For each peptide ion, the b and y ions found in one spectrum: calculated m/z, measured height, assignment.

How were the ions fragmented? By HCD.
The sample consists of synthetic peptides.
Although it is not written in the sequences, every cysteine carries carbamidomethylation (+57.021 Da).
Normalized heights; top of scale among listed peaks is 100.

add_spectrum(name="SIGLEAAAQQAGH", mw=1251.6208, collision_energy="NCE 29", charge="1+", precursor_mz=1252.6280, msms=[(611.290, 100.0, "y6"), (753.364, 66.4, "y8"), (682.327, 60.7, "y7"), (540.253, 59.6, "y5"), (1052.512, 55.7, "y11"), (412.194, 44.7, "y4"), (969.500, 41.5, "b10"), (841.441, 33.6, "b9"), (1040.537, 33.2, "b11"), (713.383, 27.2, "b8"), (642.346, 26.2, "b7"), (284.135, 24.5, "y3"), (882.406, 23.3, "y9"), (1097.559, 19.3, "b12"), (571.309, 18.1, "b6"), (213.098, 16.9, "y2"), (156.077, 13.1, "y1"), (995.490, 12.4, "y10"), (500.271, 8.3, "b5"), (258.145, 4.8, "b3"), (1165.596, 2.8, "y12")])

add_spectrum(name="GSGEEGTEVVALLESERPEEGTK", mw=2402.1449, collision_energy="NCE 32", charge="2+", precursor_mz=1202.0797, msms=[(1458.743, 100.0, "y13"), (1274.622, 77.5, "y11"), (1161.538, 52.5, "y10"), (1557.812, 51.4, "y14"), (1032.496, 49.4, "y9"), (1387.706, 42.6, "y12"), (660.320, 39.1, "y6"), (1656.880, 38.7, "y15"), (816.421, 28.3, "y7"), (846.348, 26.1, "b9"), (1785.923, 19.8, "y16"), (305.182, 18.5, "y3"), (945.416, 18.2, "b10"), (972.500, 18.1, "y18++"), (331.125, 14.0, "b4"), (1037.021, 13.5, "y19++"), (460.167, 13.0, "b5"), (1743.840, 12.2, "b17"), (1129.537, 12.1, "b12")])

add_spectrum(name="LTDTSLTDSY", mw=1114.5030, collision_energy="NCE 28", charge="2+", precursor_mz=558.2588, msms=[(182.081, 100.0, "y1"), (269.113, 30.4, "y2"), (215.139, 24.0, "b2"), (518.246, 10.3, "b5"), (847.404, 9.7, "b8"), (631.330, 6.7, "b6"), (1002.426, 3.5, "y9"), (330.166, 3.5, "b3"), (384.140, 3.3, "y3")])

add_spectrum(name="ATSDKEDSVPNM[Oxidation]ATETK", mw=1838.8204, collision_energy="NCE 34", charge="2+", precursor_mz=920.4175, msms=[(907.419, 100.0, "y8"), (933.416, 38.5, "b9"), (248.160, 31.6, "y2"), (478.251, 25.1, "y4"), (632.289, 24.6, "b6"), (747.316, 21.0, "b7"), (549.288, 17.3, "y5"), (834.348, 14.8, "b8"), (1337.589, 13.9, "y12"), (1093.519, 13.7, "y10"), (173.092, 13.3, "b2"), (1208.546, 12.7, "y11"), (503.246, 10.7, "b5"), (375.151, 10.6, "b4"), (1006.487, 9.1, "y9"), (377.203, 8.3, "y3"), (733.346, 7.9, "y13++"), (147.113, 7.6, "y1"), (696.323, 6.9, "y6"), (810.366, 6.4, "y7"), (790.859, 3.5, "y14++"), (1030.469, 2.3, "b10"), (1291.547, 2.2, "b12"), (1592.674, 2.0, "b15")])

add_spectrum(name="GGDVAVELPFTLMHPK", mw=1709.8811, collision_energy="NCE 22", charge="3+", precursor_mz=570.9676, msms=[(691.879, 100.0, "y12++"), (656.360, 40.7, "y11++"), (970.518, 23.1, "y8"), (230.077, 18.2, "b3"), (606.826, 17.5, "y10++"), (329.146, 15.8, "b4"), (741.413, 15.8, "y13++"), (485.763, 12.1, "y8++"), (542.305, 11.2, "y9++"), (400.183, 11.0, "b5"), (798.926, 7.7, "y14++"), (499.251, 4.2, "b6"), (244.166, 3.1, "y2"), (115.050, 2.9, "b2"), (726.397, 2.9, "y6"), (1083.602, 2.3, "y9"), (625.349, 2.1, "y5"), (1212.645, 1.9, "y10"), (381.224, 1.8, "y3"), (628.294, 1.5, "b7"), (873.465, 1.4, "y7"), (512.265, 0.6, "y4")])

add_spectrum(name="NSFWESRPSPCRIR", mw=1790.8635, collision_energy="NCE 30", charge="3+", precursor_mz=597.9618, msms=[(722.367, 100.0, "y11++"), (795.902, 70.5, "y12++"), (629.328, 49.0, "y10++"), (202.082, 38.5, "b2"), (564.806, 33.6, "y9++"), (349.151, 27.4, "b3"), (839.418, 21.5, "y13++"), (175.119, 15.1, "y1"), (443.240, 13.5, "y7++"), (752.841, 8.6, "b12++"), (809.383, 5.0, "b13++"), (521.290, 4.3, "y8++"), (885.472, 3.5, "y7"), (351.197, 3.2, "y5++"), (288.203, 2.6, "y2"), (907.406, 2.2, "b7"), (535.230, 2.0, "b4"), (444.304, 1.2, "y3")])